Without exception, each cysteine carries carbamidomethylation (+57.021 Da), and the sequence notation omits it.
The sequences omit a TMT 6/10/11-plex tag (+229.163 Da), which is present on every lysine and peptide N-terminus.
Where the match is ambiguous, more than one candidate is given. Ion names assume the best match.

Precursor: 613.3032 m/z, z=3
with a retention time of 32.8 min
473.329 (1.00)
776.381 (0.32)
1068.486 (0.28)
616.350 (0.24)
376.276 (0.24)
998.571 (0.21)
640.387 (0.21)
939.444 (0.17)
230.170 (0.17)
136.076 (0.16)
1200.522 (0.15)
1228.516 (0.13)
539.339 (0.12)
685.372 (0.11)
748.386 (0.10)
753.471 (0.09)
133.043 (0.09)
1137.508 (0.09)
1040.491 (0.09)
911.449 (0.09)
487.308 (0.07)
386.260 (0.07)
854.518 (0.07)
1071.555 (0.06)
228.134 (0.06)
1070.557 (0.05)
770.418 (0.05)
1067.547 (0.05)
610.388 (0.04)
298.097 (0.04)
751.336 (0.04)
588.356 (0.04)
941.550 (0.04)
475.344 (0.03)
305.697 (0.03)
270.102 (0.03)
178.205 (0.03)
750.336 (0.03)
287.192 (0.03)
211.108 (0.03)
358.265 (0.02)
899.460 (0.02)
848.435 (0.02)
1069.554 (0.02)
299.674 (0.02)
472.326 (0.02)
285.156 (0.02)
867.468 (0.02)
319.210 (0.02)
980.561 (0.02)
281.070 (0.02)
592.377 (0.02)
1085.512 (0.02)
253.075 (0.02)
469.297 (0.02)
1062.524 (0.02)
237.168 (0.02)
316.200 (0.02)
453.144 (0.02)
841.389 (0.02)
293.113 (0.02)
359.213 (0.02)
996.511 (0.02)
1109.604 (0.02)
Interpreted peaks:
376.28,y1 +K
473.33,y2 +P
237.17,y2^2
610.39,y3 +H
305.70,y3^2
770.42,y4 +C
899.46,y5 +E
1062.52,y6 +Y
287.19,b1 +G
386.26,b2 +V
487.31,b3 +T
616.35,b4 +E
776.38,b5 +C
939.44,b6 +Y
1068.49,b7 +E
1228.52,b8 +C
592.38,y3-H2O
469.30,b3-H2O
358.27,a2
588.36,a4
748.39,a5
911.45,a6
1040.49,a7
1200.52,a8
270.10,internal CH-CO
293.11,internal YE
298.10,internal CH
453.14,internal ECY
133.04,C(cam) immonium
136.08,Y immonium
230.17,whole tag
Proposed sequence: GVTECYECHPK, probability 0.99
Mods: only the fixed ones | Theoretical neutral mass: 1836.8904 Da | Precursor error: -1.4 ppm | Explained intensity: 70% | Bond coverage: 10 of 10 | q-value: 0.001 | Taxon: Mus musculus | Precursor neutral mass: 1836.888 Da | Residues whose order the peaks leave open: none

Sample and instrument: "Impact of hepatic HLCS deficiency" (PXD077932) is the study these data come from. Sample origin: Mus musculus. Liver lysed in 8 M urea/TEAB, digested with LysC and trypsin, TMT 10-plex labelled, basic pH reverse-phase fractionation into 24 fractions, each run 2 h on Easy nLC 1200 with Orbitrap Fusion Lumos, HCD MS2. The digesting enzyme was trypsin. Measured on Orbitrap Fusion Lumos (HCD).